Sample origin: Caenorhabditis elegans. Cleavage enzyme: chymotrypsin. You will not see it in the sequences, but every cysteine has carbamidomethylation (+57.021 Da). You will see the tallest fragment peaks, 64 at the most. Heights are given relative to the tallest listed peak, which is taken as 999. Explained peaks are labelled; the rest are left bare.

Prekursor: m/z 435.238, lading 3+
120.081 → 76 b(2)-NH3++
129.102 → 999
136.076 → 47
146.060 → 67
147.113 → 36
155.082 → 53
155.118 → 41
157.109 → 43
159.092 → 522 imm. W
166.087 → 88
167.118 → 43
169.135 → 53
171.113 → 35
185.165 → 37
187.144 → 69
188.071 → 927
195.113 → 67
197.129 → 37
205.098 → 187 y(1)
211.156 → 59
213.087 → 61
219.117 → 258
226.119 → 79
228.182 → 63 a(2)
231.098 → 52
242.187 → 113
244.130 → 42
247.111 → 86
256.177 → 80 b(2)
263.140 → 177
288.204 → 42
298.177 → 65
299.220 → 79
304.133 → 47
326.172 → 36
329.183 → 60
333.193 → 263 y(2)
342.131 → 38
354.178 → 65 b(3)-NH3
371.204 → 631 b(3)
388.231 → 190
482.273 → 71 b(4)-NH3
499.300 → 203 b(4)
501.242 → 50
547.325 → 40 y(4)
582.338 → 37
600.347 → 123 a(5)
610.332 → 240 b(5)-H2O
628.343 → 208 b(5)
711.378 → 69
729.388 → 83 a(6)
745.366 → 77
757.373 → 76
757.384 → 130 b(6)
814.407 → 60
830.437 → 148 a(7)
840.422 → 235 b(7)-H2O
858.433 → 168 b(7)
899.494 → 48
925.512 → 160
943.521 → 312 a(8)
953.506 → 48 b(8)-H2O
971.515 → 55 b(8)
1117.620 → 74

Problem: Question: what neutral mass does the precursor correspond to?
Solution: The value is 1302.692 Da, the product of (m/z − 1.00728) and 3.

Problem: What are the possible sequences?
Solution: RVDKEETIKW
Confidence: 99%

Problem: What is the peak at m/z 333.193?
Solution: For m/z 333.193, the assignment is y(2): the last 2 residues (KW), charge 1+.

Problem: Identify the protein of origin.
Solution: Large ribosomal subunit protein uL5A (rpl-11.1, Q94300), residues 163 to 172.